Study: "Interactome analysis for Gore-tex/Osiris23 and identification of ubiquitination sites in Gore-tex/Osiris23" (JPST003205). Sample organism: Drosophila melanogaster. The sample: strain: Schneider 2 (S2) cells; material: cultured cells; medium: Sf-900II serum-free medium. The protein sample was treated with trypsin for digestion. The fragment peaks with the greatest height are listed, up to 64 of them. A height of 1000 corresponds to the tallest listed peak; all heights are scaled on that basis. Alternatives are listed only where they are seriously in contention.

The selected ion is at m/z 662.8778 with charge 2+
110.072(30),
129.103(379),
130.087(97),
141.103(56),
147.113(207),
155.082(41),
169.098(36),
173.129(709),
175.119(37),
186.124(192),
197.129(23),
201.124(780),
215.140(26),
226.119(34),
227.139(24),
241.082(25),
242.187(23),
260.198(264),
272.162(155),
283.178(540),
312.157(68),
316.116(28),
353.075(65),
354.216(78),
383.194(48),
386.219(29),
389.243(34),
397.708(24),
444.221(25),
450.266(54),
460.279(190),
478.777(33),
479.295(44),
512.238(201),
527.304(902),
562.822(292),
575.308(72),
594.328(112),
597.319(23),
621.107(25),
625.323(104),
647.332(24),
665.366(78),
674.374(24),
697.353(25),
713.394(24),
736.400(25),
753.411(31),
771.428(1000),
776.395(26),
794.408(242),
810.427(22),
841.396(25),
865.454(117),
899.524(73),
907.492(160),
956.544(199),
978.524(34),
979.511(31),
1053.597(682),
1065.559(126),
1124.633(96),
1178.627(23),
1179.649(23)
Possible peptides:
1) SLAPGKPVDAEIK (prob. 0.99)
Monoisotopic mass: 1323.7398 Da; Explained intensity: 87%; Organism: Drosophila melanogaster; Neutral mass: 1323.741 Da; Residues whose order the peaks leave open: S1-L2
Ion assignments:
  147.11 y1
  260.20 y2
  389.24 y3
  460.28 y4
  575.31 y5
  674.37 y6
  771.43 y7
  386.22 y7 2+
  899.52 y8
  450.27 y8 2+
  956.54 y9
  478.78 y9 2+
  1053.60 y10
  527.30 y10 2+
  1124.63 y11
  562.82 y11 2+
  201.12 b2
  272.16 b3
  1065.56 b11
  129.10 y1-H2O
  130.09 y1-NH3
  242.19 y2-H2O
  753.41 y7-H2O
  173.13 a2
  141.10 int. AP-CO
  155.08 int. PG
  169.10 int. AP
  186.12 int. GK
  197.13 int. PV
  226.12 int. APG
  283.18 int. PGK
  312.16 int. PVD
  316.12 int. DAE
  354.22 int. APGK
  383.19 int. PVDA
  512.24 int. PVDAE
  594.33 int. PGKPVD
  625.32 int. PVDAEI